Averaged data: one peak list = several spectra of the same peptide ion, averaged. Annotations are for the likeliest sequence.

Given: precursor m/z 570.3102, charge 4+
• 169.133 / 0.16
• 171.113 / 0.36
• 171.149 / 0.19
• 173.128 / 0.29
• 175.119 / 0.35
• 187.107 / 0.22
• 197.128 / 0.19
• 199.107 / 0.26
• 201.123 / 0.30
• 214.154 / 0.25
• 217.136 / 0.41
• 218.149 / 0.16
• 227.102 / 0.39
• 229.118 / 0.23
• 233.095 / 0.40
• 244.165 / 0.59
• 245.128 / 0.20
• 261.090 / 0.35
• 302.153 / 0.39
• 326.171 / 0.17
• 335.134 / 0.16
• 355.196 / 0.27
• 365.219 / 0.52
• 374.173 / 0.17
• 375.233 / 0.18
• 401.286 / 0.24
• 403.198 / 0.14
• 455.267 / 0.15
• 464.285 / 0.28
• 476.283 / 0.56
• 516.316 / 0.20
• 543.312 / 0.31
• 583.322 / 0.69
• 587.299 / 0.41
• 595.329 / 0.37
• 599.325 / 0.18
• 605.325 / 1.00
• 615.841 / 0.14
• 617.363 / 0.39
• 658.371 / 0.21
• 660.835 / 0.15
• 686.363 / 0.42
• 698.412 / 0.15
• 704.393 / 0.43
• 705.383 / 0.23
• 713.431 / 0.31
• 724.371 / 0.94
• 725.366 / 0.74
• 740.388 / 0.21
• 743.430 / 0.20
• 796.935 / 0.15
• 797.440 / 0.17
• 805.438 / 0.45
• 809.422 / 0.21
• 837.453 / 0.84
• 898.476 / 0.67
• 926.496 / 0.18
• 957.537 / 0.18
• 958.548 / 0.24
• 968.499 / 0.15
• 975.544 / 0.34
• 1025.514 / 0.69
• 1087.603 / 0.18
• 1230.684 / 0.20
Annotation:
* 175.12 = y1+
* 401.29 = y3+
* 516.32 = y4+
* 617.36 = y5+
* 958.55 = y8+
* 1087.60 = y9+
* 740.39 = y13++
* 796.94 = y14++
* 587.30 = b5+
* 686.36 = b6+
* 660.84 = b12++
* 725.37 = b13++
* 713.43 = y6-NH3+
* 837.45 = y15-H2O++
* 658.37 = a6+
* 797.44 = y14++ M+1
Best hit: GERPFVLGPTHEEVITDLIR (prob. 80%); alternatively [Methyl]-GDRPFVLGPTHEEVITDLIR (prob. 5%)

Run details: Species sampled: Escherichia coli. The method of fragmentation was HCD.